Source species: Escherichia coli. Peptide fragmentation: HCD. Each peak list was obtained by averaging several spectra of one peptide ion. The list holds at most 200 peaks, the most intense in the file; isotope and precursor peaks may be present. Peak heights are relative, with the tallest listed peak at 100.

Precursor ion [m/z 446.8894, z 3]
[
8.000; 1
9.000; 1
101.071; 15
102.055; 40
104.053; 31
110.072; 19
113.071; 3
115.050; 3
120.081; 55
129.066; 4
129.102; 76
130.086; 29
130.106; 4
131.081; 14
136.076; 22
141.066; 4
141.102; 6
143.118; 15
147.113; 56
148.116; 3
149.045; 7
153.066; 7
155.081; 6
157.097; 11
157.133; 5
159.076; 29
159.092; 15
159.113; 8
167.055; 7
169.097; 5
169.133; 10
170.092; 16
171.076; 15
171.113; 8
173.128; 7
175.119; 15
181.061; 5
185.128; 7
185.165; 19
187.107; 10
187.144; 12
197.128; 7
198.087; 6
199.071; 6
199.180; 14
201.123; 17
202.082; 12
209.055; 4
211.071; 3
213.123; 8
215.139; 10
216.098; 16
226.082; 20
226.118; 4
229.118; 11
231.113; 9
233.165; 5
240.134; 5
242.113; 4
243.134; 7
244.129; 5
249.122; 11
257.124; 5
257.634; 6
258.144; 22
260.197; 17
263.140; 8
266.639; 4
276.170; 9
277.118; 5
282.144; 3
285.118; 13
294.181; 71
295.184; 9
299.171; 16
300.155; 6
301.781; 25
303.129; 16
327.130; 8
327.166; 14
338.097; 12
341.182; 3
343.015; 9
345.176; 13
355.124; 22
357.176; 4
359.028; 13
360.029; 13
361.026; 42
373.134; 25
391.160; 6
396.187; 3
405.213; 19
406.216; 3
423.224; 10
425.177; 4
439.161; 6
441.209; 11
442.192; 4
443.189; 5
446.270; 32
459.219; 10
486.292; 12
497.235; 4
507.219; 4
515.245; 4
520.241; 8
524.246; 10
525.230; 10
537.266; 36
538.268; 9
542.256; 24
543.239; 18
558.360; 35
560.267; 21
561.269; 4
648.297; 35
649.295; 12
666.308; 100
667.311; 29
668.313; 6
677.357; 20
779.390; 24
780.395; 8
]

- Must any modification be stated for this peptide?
  No modification to report.

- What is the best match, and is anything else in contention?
  TGVSNTLENEFK 0.99

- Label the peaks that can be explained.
  102.055 E immonium, 120.081 F immonium, 129.102 y1-H2O, 130.086 y1-NH3, 130.106 y1-H2O 13C, 131.081 a2, 141.066 b2-H2O, 147.113 y1, 148.116 y1 13C, 159.076 b2, 226.118 int. GVS-H2O, 240.134 b3-H2O, 244.129 int. GVS, 258.144 b3, 276.170 y2-H2O, 285.118 int. SNT-H2O, 294.181 y2, 295.184 y2 13C, 303.129 int. SNT, 327.166 b4-H2O, 345.176 b4, 355.124 int. ENE-H2O, 357.176 int. LEN, 373.134 int. ENE, 391.160 int. NEF, 405.213 y3-H2O, 406.216 y3-H2O 13C, 423.224 y3, 441.209 p-NH3+++, 442.192 b5-NH3, 459.219 b5, 520.241 y4-NH3, 537.266 y4, 538.268 y4 13C, 542.256 b6-H2O, 543.239 b6-NH3, 560.267 b6, 561.269 b6 13C, 648.297 y5-H2O, 649.295 y5-H2O 13C, 666.308 y5, 667.311 y5 13C, 668.313 y5 13C2, 779.390 y6, 780.395 y6 13C

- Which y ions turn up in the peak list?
  y1, y2, y3, y4, y5 and y6.

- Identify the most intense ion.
  The peak at m/z 666.308 comes from y5, that is, the last 5 residues (ENEFK), charge 1+.

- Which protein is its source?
  Chaperone protein Skp (skp, P0AEU7), residues 40 to 51.